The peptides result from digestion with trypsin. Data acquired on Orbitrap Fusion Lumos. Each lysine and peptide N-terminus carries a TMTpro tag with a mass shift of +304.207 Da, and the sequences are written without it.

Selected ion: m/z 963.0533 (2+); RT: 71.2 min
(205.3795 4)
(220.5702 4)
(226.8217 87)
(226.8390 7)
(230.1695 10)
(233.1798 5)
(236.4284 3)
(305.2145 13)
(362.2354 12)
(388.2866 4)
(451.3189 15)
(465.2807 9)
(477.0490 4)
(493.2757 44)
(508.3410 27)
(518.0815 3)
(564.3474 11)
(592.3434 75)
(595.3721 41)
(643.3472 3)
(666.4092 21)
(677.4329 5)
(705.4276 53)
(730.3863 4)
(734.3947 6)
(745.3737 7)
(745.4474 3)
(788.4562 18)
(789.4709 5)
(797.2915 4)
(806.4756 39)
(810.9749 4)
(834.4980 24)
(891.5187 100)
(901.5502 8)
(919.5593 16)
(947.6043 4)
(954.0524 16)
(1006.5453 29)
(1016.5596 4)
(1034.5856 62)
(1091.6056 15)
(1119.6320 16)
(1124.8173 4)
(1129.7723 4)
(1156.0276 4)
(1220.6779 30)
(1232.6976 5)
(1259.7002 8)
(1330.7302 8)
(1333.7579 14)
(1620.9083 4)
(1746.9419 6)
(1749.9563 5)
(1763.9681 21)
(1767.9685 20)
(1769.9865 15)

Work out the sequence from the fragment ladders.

Since the precursor at m/z 963.0533 has charge 2+, its neutral mass is 1924.092 Da.

The y ions, taken from the C-terminus, build up from water plus a proton (19.018):
y1 451.3189: +432.3011 = K(+304.21)
y2 508.3410: +57.0221 = G
y3 595.3721: +87.0311 = S
y4 666.4092: +71.0371 = A
y6 834.4980: +168.0888 = possibly A + P
y7 891.5187: +57.0207 = G
y8 1006.5453: +115.0266 = D
y9 1119.6320: +113.0867 = L/I
y10 1220.6779: +101.0459 = T
y11 1333.7579: +113.0800 = L/I
Intact peptide (MH+) less the final y ion: 591.34 = possibly M + R, or T + W, after taking off the terminal +304.21

b ladder, starting at 1.007 for a proton, read from the N-terminus:
b1 362.2354: +361.2281 = G with the terminal +304.21
b2 493.2757: +131.0403 = M
b3 592.3434: +99.0677 = V
b4 705.4276: +113.0842 = L/I
b5 806.4756: +101.0480 = T
b6 919.5593: +113.0837 = L/I
b7 1034.5856: +115.0263 = D
b8 1091.6056: +57.0200 = G
b10 1259.7002: +168.0946 = possibly A + P
b11 1330.7302: +71.0300 = A
From: last b ion; to: whole peptide (MH+ - H2O); difference: 576.36 = an unresolved gap

The steps fix GMVLTLDG{168.0946}ASGK, where a mass stands for residues that they leave open. I and L are not distinguished.

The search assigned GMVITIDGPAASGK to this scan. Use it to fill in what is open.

Gap 168.0946 -> PA (168.090)
Peptide mass: 1924.095 Da (calculated).

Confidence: 0.99
Matched peaks:
y1	451.3189
y2	508.3410
y3	595.3721
y4	666.4092
y6	834.4980
y7	891.5187
y8	1006.5453
y9	1119.6320
y10	1220.6779
y11	1333.7579
b1	362.2354
b2	493.2757
b3	592.3434
b4	705.4276
b5	806.4756
b6	919.5593
b7	1034.5856
b8	1091.6056
b10	1259.7002
b11	1330.7302
b6-H2O	901.5502
a2	465.2807
a3	564.3474
a4	677.4329
parent-H2O^2	954.0524
cleaved tag	305.2145